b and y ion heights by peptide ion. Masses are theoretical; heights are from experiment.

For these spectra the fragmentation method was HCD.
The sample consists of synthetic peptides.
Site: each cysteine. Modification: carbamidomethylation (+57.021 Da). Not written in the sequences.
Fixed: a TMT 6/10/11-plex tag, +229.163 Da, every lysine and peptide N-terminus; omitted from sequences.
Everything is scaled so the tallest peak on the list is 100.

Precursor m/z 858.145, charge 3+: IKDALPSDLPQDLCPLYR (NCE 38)
175.119 11 "y1"
338.182 3 "y2"
343.254 5 "b1"
350.760 3 "b2^2+"
408.273 100 "b3^2+"
443.792 59 "b4^2+"
451.266 1 "y3"
500.334 56 "b5^2+"
548.319 16 "y4"
548.860 4 "b6^2+"
581.290 11 "y9^2+"
592.376 6 "b7^2+"
649.890 99 "b8^2+"
700.512 2 "b2"
706.432 14 "b9^2+"
708.350 9 "y5"
754.958 1 "b10^2+"
815.539 10 "b3"
821.434 22 "y6"
876.501 4 "b12^2+"
886.576 10 "b4"
936.461 10 "y7"
999.660 11 "b5"
1064.519 7 "y8"
1161.572 31 "y9"
1274.656 7 "y10"
1298.772 7 "b8"
1389.683 1 "y11"
1411.856 1 "b9"
1476.715 1 "y12"
1573.768 3 "y13"

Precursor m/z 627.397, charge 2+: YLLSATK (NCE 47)
376.276 29 "y1"
393.234 100 "b1"
477.323 18 "y2"
506.318 48 "b2"
548.361 12 "y3"
619.402 19 "b3"
635.393 18 "y4"
706.434 14 "b4"
748.477 7 "y5"
777.471 3 "b5"
861.561 3 "y6"
878.518 1 "b6"

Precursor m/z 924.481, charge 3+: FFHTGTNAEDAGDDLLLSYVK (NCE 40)
331.187 9 "b3^2+"
376.276 100 "y1"
381.710 8 "b4^2+"
410.221 9 "b5^2+"
460.745 8 "b6^2+"
475.344 43 "y2"
517.766 32 "b7^2+"
524.307 33 "b2"
553.285 26 "b8^2+"
617.806 16 "b9^2+"
638.407 22 "y3"
661.366 36 "b3"
675.320 44 "b10^2+"
710.838 10 "b11^2+"
725.440 49 "y4"
762.414 12 "b4"
796.863 7 "b13^2+"
819.435 9 "b5"
838.524 27 "y5"
854.376 19 "b14^2+"
920.483 6 "b6"
951.608 9 "y6"
1034.526 13 "b7"
1105.563 5 "b8"
1234.605 3 "b9"
1349.632 4 "b10"

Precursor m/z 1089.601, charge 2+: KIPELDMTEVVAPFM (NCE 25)
297.127 6 "y2"
394.180 58 "y3"
465.217 25 "y4"
564.285 3 "y5"
587.428 2 "b1"
643.383 2 "b7^2+"
693.907 4 "b8^2+"
700.512 7 "b2"
758.428 35 "b9^2+"
807.962 64 "b10^2+"
857.497 78 "b11^2+"
893.015 100 "b12^2+"
941.542 1 "b13^2+"
1015.076 3 "b14^2+"
1154.719 2 "b6"
1515.849 1 "b9"
1614.918 1 "b10"
1713.986 2 "b11"
1785.023 3 "b12"

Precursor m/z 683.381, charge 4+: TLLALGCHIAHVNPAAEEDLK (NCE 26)
245.184 2 "y2^2+"
367.218 3 "y4^2+"
376.276 71 "y1"
431.740 5 "y5^2+"
467.258 3 "y6^2+"
472.938 5 "b11^3+"
489.360 38 "y2"
505.960 4 "b12^3+"
543.975 100 "b13^3+"
548.313 5 "b8^2+"
551.303 35 "y8^2+"
557.386 2 "b3"
576.326 49 "b14^3+"
600.005 91 "b15^3+"
604.387 62 "y3"
604.855 6 "b9^2+"
608.325 3 "y9^2+"
623.684 53 "b16^3+"
628.423 4 "b4"
640.373 6 "b10^2+"
666.698 53 "b17^3+"
708.903 18 "b11^2+"
709.712 38 "b18^3+"
733.429 41 "y4"
741.507 2 "b5"
748.054 52 "b19^3+"
758.437 18 "b12^2+"
761.907 2 "y12^2+"
785.749 4 "b20^3+"
815.458 67 "b13^2+"
818.449 2 "y13^2+"
862.472 30 "y5"
899.503 18 "b15^2+"
933.509 33 "y6"
935.022 16 "b16^2+"
999.543 13 "b17^2+"
1004.546 2 "y7"
1064.065 2 "b18^2+"
1101.599 5 "y8"
1121.578 4 "b19^2+"

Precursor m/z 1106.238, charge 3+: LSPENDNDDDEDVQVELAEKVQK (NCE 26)
343.254 36 "b1"
376.276 34 "y1"
430.286 55 "b2"
480.834 28 "y4^2+"
504.334 31 "y2"
545.355 9 "y5^2+"
603.403 21 "y3"
637.416 24 "y7^2+"
656.382 25 "b4"
701.937 12 "y8^2+"
751.471 26 "y9^2+"
770.425 12 "b5"
815.501 22 "y10^2+"
865.035 100 "y11^2+"
885.452 66 "b6"
922.548 21 "y12^2+"
960.661 22 "y4"
987.070 80 "y13^2+"
1044.583 64 "y14^2+"
1089.703 29 "y5"
1102.097 91 "y15^2+"
1114.521 47 "b8"
1160.740 39 "y6"
1216.631 80 "y17^2+"
1229.548 32 "b9"
1273.824 24 "y7"
1274.145 21 "y18^2+"
1344.575 41 "b10"
1357.656 47 "b20^2+"
1402.867 28 "y8"
1471.219 41 "b22^2+"
1487.730 65 "y22^2+"
1501.935 11 "y9"
1588.645 44 "b12"
1687.713 13 "b13"

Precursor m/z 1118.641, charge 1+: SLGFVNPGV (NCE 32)
272.160 16 "y3"
317.202 18 "b1"
386.203 5 "y4"
430.286 20 "b2"
487.308 39 "b3"
634.376 98 "b4"
733.445 68 "b5"
847.488 100 "b6"
944.540 3 "b7"
1001.562 6 "b8"

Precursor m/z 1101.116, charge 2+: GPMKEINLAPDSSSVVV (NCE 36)
217.155 3 "y2"
287.192 4 "b1"
515.285 2 "b3"
671.402 60 "b8^2+"
706.920 100 "b9^2+"
755.447 1 "b10^2+"
789.399 2 "y8"
812.960 28 "b11^2+"
856.476 10 "b12^2+"
872.543 4 "b4"
899.992 12 "b13^2+"
943.508 13 "b14^2+"
993.043 4 "b15^2+"
1001.585 9 "b5"
1042.577 2 "b16^2+"
1114.669 6 "b6"
1228.712 15 "b7"
1341.797 13 "b8"
1412.834 19 "b9"
1624.913 1 "b11"